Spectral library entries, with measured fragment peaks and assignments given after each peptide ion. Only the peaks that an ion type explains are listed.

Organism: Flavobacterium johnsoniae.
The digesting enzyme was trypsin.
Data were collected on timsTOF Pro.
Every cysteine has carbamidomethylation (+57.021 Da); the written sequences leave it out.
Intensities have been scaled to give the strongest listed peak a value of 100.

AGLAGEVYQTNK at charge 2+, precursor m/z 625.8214
242.1466 -- 12 (b3)
286.1402 -- 9 (internal GEV)
313.1859 -- 4 (b4)
362.2032 -- 29 (y3)
473.2364 -- 16 (y4-NH3)
481.2341 -- 4 (b6-H2O)
490.2636 -- 12 (y4)
492.2421 -- 4 (internal VYQT)
499.2441 -- 15 (b6)
552.7844 -- 4 (y10-H2O++)
581.3079 -- 5 (y11-H2O++)
598.3203 -- 5 (b7)
636.2957 -- 6 (y5-NH3)
653.3280 -- 69 (y5)
734.3944 -- 5 (y6-H2O)
752.3870 -- 33 (y6)
863.4256 -- 5 (y7-H2O)
881.4363 -- 28 (y7)
889.4398 -- 14 (b9)
938.4548 -- 100 (y8)
1009.4963 -- 42 (y9)
1010.4949 -- 50 (y9 isotope)
1104.5354 -- 4 (b11)
Reliability: 99%

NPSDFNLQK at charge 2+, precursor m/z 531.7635
258.1409 -- 7 (y2-NH3)
275.1688 -- 17 (y2)
388.2555 -- 19 (y3)
485.2745 -- 27 (y4-NH3)
502.2950 -- 22 (y4)
523.2491 -- 14 (precursor-NH3++)
561.2229 -- 12 (b5)
649.3650 -- 50 (y5)
658.2538 -- 7 (b6-NH3)
674.3130 -- 7 (internal PSDFNL)
675.2755 -- 8 (b6)
764.3873 -- 14 (y6)
833.4125 -- 24 (y7-H2O)
851.4214 -- 65 (y7)
898.4002 -- 10 (b8-H2O)
899.3782 -- 9 (b8-NH3)
948.4792 -- 100 (y8)
Reliability: 99%